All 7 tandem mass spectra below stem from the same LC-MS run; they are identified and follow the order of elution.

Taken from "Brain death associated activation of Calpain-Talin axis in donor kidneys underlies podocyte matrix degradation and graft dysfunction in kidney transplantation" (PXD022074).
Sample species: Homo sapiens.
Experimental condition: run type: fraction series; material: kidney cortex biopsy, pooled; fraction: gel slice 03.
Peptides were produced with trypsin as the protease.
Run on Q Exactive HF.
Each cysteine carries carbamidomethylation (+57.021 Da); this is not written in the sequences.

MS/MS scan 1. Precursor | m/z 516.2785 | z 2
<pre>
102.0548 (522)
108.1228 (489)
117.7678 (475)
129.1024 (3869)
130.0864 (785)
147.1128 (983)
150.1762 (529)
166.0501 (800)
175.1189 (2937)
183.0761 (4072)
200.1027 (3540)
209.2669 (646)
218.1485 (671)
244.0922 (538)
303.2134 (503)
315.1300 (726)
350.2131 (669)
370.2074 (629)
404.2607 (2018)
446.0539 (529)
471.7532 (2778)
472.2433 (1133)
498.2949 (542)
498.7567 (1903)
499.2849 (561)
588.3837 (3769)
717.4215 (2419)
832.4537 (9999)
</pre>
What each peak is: 175.1189 (y1 +R) | 303.2134 (y2 +K) | 404.2607 (y3 +T) | 588.3837 (y5 +AL) | 717.4215 (y6 +E) | 832.4537 (y7 +D) | 200.1027 (b2 +AQ) | 315.1300 (b3 +D) | 350.2131 (y6-H2O++) | 471.7532 (y8-H2O++) | 472.2433 (y8-NH3++) | 183.0761 (b2-NH3) | 244.0922 (internal QD) | 102.0548 (immonium E)
Proposed sequence: AQDEALTKR - confident
Molecular formula: C42H74N14O16
Explained intensity: 73%
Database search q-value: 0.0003
Taxon: Homo sapiens

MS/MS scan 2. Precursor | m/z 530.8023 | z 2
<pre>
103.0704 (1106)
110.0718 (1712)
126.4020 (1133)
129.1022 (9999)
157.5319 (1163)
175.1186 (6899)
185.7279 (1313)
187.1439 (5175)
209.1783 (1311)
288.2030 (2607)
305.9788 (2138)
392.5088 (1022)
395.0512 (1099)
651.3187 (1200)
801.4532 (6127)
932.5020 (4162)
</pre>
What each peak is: 175.1186 (y1 +R) | 288.2030 (y2 +I) | 801.4532 (y8) | 932.5020 (y9 +M)
Proposed sequence: KMGQLASGIR - probable
Molecular formula: C44H81N15O13S
Explained intensity: 41%
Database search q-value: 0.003
Taxon: Homo sapiens

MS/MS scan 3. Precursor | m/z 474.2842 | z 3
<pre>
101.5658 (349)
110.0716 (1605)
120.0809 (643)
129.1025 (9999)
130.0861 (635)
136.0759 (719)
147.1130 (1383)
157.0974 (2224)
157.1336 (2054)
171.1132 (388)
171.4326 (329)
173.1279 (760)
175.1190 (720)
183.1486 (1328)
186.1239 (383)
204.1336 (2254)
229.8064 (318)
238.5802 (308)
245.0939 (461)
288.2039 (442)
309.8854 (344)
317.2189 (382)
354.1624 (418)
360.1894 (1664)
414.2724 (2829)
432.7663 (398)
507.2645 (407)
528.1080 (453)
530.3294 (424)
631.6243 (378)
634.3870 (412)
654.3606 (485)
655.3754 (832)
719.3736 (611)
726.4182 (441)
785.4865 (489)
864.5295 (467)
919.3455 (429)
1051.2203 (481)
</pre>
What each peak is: 147.1130 (y1 +K) | 204.1336 (y2 +G) | 317.2189 (y3 +L) | 414.2724 (y4 +P) | 864.5295 (y8) | 432.7663 (y8++) | 129.1025 (y1-H2O) | 130.0861 (y1-NH3) | 186.1239 (y2-H2O) | 157.1336 (a2) | 110.0716 (immonium H)
Proposed sequence: ALKPM(+15.99)HSLIPLGK - probable
Molecular formula: C65H113N17O16S
Explained intensity: 56%
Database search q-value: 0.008
Taxon: Homo sapiens

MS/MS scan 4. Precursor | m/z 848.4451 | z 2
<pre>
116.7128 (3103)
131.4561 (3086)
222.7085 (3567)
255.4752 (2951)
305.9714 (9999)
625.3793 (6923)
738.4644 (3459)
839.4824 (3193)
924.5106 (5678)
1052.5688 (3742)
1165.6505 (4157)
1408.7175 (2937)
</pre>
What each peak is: 924.5106 (y8) | 1052.5688 (y9 +Q) | 1165.6505 (y10 +L)
Proposed sequence: NSSGANLQGELSHIIR - probable
Molecular formula: C70H118N24O25
Explained intensity: 26%
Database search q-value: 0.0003
Taxon: Homo sapiens

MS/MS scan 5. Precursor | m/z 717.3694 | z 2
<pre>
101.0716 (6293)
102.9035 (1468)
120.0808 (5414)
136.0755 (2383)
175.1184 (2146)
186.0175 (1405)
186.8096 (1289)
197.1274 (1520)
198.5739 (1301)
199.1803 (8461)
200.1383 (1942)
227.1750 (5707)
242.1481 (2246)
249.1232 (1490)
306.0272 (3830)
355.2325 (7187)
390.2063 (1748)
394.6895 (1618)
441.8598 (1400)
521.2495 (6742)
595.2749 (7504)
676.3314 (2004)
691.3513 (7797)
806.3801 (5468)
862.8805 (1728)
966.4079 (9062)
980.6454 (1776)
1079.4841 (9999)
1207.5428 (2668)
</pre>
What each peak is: 175.1184 (y1 +R) | 390.2063 (y4 +ASG) | 521.2495 (y5 +M) | 691.3513 (y7 +GI) | 806.3801 (y8 +D) | 966.4079 (y9 +C) | 1079.4841 (y10 +L) | 1207.5428 (y11 +Q) | 227.1750 (b2 +II) | 355.2325 (b3 +Q) | 394.6895 (y8-H2O++) | 595.2749 (y11-H2O++) | 199.1803 (a2) | 242.1481 (internal IQ) | 101.0716 (immonium Q)
Proposed sequence: IIQLCDGIMASGR - confident
Molecular formula: C59H104N18O19S2
Explained intensity: 75%
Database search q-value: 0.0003
Taxon: Homo sapiens

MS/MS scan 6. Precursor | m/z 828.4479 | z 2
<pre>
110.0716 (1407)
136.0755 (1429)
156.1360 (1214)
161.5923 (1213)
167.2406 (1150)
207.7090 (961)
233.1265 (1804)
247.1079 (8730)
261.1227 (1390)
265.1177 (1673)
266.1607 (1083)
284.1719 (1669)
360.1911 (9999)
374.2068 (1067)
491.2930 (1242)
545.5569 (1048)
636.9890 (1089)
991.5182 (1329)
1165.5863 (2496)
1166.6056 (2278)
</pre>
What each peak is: 284.1719 (y2 +HK) | 1165.5863 (y9) | 265.1177 (b2 +YT) | 491.2930 (b4 +LL) | 266.1607 (y2-H2O) | 247.1079 (b2-H2O) | 360.1911 (b3-H2O) | 233.1265 (internal PY-CO) | 261.1227 (internal PY) | 374.2068 (internal LPY) | 110.0716 (immonium H) | 136.0755 (immonium Y)
Proposed sequence: YTLLPYLYTLMHK - probable
Molecular formula: C81H122N16O19S
Explained intensity: 77%
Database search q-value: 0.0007

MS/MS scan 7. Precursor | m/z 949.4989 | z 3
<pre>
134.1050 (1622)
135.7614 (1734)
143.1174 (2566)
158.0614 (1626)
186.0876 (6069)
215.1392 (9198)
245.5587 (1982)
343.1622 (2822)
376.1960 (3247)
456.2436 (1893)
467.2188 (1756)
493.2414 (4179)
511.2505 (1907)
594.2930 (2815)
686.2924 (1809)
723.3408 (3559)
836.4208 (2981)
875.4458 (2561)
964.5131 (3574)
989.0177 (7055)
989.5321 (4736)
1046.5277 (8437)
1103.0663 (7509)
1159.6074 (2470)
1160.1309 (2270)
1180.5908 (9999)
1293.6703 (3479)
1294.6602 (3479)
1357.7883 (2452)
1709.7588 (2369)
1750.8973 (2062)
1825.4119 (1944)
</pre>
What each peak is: 376.1960 (y3 +NSR) | 594.2930 (y5 +AF) | 723.3408 (y6 +E) | 836.4208 (y7 +L) | 964.5131 (y8 +K) | 1180.5908 (y10 +SE) | 1293.6703 (y11 +I) | 875.4458 (y15++) | 989.0177 (y18++ +GGI) | 1046.5277 (y19++ +D) | 1103.0663 (y20++ +I) | 1159.6074 (y21++ +L) | 511.2505 (b5-H2O) | 215.1392 (a2) | 186.0876 (internal GQ)
Proposed sequence: ELGQTLIDGGILDDIISEKLEAFNSR - probable
Molecular formula: C124H204N32O44
Explained intensity: 64%
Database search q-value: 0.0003
Taxon: Homo sapiens